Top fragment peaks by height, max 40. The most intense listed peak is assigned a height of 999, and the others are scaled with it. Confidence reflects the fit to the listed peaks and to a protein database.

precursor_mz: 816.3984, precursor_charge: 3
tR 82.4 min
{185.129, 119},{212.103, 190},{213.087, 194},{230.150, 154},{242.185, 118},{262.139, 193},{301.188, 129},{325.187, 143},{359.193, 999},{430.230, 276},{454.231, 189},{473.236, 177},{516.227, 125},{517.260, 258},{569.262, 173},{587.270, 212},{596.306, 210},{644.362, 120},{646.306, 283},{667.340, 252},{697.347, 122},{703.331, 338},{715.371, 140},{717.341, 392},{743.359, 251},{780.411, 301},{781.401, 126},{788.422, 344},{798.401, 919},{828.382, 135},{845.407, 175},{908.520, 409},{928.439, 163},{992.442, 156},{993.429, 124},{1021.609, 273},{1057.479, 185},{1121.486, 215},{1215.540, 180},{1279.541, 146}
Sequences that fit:
  LKPNLEAAALM[+15.9949]SAEM[+15.9949]QAESAPDK (very high)
Modifications: oxidation on M11 and oxidation on M15
Molecular formula: C102H171N27O38S2
Theoretical neutral mass: 2446.1720 Da
Error: +0.6 ppm
Cleavages seen: 13 of 22
From protein: Tetratricopeptide TPR_2 repeat protein (Rmet_0292, Q1LRP8)
Location: 260-282
Measured neutral mass: 2446.173 Da
Fragment assignments:
| m/z | ion |
|---|---|
| 262.139 | y2 |
| 359.193 | y3 |
| 430.230 | y4 |
| 517.260 | y5 |
| 646.306 | y6 |
| 717.341 | y7 |
| 845.407 | y8 |
| 992.442 | y9 |
| 1121.486 | y10 |
| 1279.541 | y12 |
| 242.185 | b2 |
| 908.520 | b9 |
| 1021.609 | b10 |
| 828.382 | y8-NH3 |
| 928.439 | y9-CH4SO |
| 1057.479 | y10-CH4SO |
| 185.129 | internal AL |
| 212.103 | internal PN |
| 213.087 | internal PD |
| 325.187 | internal PNL |
| 454.231 | internal PNLE |
| 596.306 | internal PNLEAA |

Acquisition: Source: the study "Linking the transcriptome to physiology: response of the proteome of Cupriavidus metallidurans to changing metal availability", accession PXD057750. This sample is of Cupriavidus metallidurans CH34 origin. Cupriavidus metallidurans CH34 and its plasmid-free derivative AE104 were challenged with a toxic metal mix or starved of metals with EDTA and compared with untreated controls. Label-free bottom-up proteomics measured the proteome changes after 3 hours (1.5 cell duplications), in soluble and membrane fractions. Sample details: medium: Tris-buffered mineral salt medium with sodium gluconate. The proteins underwent trypsin digestion. Tandem mass spectra were obtained on Orbitrap Exploris 480 by means of HCD fragmentation.